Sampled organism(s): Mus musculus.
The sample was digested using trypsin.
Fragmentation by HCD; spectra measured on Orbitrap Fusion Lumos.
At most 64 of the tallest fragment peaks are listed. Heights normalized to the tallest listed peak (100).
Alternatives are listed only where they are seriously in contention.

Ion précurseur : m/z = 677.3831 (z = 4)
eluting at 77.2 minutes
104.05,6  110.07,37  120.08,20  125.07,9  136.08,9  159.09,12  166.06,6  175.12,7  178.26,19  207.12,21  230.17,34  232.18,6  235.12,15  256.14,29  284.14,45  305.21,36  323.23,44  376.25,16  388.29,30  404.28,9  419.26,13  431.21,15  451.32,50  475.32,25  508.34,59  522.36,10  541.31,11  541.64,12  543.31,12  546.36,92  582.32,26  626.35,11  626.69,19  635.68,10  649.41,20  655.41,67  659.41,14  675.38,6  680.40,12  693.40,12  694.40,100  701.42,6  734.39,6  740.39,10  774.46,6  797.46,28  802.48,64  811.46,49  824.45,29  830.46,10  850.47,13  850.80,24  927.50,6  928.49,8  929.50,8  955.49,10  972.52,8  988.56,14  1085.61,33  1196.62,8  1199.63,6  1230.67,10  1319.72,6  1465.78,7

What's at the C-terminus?
Lysine, written K.

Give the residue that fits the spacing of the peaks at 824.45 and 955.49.
With a residue mass of 131.04, methionine (M) matches the gap of 131.04.

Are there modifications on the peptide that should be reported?
Yes. Present: a TMTpro tag on the N-terminus, a TMTpro tag on K6 and a TMTpro tag on K14.

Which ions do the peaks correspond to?
694.40 is b6++; 655.41 is y3; 802.48 is y4; 508.34 is y2; 451.32 is y1; 811.46 is b8++; 284.14 is int PW; 110.07 is Imm-H; 305.21 is whole tag; 1085.61 is y6; 824.45 is b4; 256.14 is int PW-CO; 582.32 is b2; 207.12 is int PH-CO; 120.08 is Imm-F; 235.12 is int PH; 431.21 is int PWF; 988.56 is y5; 419.26 is b1; 693.40 is int EMK[+304.2071]; 541.64 is b8+++ iso1; 159.09 is Imm-W; 543.31 is y6++; 541.31 is b8+++; 955.49 is b5; 635.68 is b10+++; 136.08 is Imm-Y; 104.05 is Imm-M; 1319.72 is y8

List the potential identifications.
#1 [+304.2071]-NYIEMK[+304.2071]PHPWFFGK[+304.2071]	0.99

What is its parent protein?
Growth factor receptor-bound protein 2 (Grb2, Q60631), residues 51 to 64.

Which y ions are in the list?
y1, y2, y3, y4, y5, y6 and y8.

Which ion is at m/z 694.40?
The signal at m/z 694.40 corresponds to b6++, namely the first 6 residues (NYIEMK), charge 2+.